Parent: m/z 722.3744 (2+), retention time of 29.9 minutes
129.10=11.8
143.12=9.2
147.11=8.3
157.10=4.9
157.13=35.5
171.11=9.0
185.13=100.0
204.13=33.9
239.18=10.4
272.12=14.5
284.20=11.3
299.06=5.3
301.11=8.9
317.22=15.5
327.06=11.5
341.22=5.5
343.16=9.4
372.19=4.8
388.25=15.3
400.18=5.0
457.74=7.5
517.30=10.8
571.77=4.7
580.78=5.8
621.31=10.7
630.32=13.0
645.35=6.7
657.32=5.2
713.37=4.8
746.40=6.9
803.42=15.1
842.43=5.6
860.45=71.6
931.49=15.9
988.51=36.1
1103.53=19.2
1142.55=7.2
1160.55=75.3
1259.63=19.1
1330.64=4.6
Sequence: IAVGDGAGGTQEALGK
Estimated confidence: 99%
Formula: C60H102N18O23; Monoisotopic mass: 1442.7365 Da; Error: -1.6 ppm; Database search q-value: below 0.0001; Precursor neutral mass: 1442.734 Da
Identified fragments:
| m/z | ion |
|---|---|
| 185.13 | b2 |
| 1160.55 | y13 |
| 860.45 | y9 |
| 988.51 | y11 |
| 157.13 | a2 |
| 204.13 | y2 |
| 1103.53 | y12 |
| 1259.63 | y14 |
| 931.49 | y10 |
| 317.22 | y3 |
| 388.25 | y4 |
| 803.42 | y8 |
| 272.12 | internal VGD |
| 630.32 | y14^2+ |
| 129.10 | y1-18 |
| 284.20 | b3 |
| 517.30 | y5 |
| 621.31 | y14-18^2+ |
| 343.16 | internal AVGD |
| 143.12 | internal AV-28 |
| 171.11 | internal AV |
| 301.11 | internal GDGA |
| 147.11 | y1 |
| 1142.55 | y13-18 |
| 746.40 | y7 |
| 645.35 | y6 |
| 580.78 | y13^2+ |
| 842.43 | y9-18 |
| 341.22 | b4 |
| 657.32 | y15-17^2+ |
| 157.10 | internal VG |
| 713.37 | parent-18^2+ |
| 571.77 | y13-18^2+ |

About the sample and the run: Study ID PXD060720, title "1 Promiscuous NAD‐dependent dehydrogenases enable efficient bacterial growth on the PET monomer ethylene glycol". Species of origin: Paracoccus denitrificans SD1. The sample: material: cells. The protease here was trypsin. The fragmentation method was HCD, and the measurements were made on Orbitrap Exploris 480.